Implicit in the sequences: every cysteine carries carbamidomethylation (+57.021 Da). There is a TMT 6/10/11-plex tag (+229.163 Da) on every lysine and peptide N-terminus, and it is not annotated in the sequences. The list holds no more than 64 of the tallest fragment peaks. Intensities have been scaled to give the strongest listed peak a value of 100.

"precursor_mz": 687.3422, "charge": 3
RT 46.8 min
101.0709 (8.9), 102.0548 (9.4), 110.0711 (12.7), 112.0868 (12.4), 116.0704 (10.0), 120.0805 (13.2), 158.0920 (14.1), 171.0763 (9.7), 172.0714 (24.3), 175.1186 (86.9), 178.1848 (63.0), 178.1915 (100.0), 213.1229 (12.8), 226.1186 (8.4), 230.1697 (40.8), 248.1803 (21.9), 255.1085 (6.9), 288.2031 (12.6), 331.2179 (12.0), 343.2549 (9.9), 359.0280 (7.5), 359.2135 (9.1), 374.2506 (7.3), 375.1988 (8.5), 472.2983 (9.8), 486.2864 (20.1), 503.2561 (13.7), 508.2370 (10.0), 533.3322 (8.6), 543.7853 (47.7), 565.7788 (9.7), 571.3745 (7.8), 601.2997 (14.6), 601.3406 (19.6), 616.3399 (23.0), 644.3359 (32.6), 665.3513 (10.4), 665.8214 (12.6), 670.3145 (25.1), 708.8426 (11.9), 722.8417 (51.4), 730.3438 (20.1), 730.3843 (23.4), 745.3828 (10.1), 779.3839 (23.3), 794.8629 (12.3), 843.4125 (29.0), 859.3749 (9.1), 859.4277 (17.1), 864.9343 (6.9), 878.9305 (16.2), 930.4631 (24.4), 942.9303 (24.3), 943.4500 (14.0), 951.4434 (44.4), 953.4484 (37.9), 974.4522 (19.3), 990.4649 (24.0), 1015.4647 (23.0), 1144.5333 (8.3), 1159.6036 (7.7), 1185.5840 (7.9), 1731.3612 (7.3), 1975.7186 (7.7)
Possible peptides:
  LEEEEDRGQQ[+0.9840]LQAER: 98%
Modifications: deamidation on Q10
Molecular formula: C81[13C]4H139N24[15N]O34
Theoretical neutral mass: 2059.0021 Da
Error: +1.3 ppm
Matched intensity: 47%
Bonds covered: 13 of 14
From protein: Myosin-11 (MYH11, P35749)
Protein positions: 931-945
Protein's organism: Homo sapiens
Measured neutral mass: 2059.005 Da
Fragment annotation: y1+ (175.12); y3+ (375.20); y4+ (503.26); y5+ (616.34); y6+ (745.38); y8+ (930.46); y9++ (543.79); y10++ (601.30); y11++ (665.82); y12++ (730.34); y13++ (794.86); b1+ (343.25); b2+ (472.30); b3+ (601.34); b4+ (730.38); b5+ (859.43); b6+ (974.45); b7++ (565.78); b10++ (722.84); b11++ (779.38); b12++ (843.41); b13++ (878.93); b14++ (943.45); y1-NH3+ (158.09); Imm-Q (101.07); Imm-E (102.05); Imm-R-NH3 (112.09); whole tag (230.17)

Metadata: The biological material was derived from Homo sapiens. Enzyme: trypsin. Spectra were acquired by HCD fragmentation; the instrument was Q Exactive.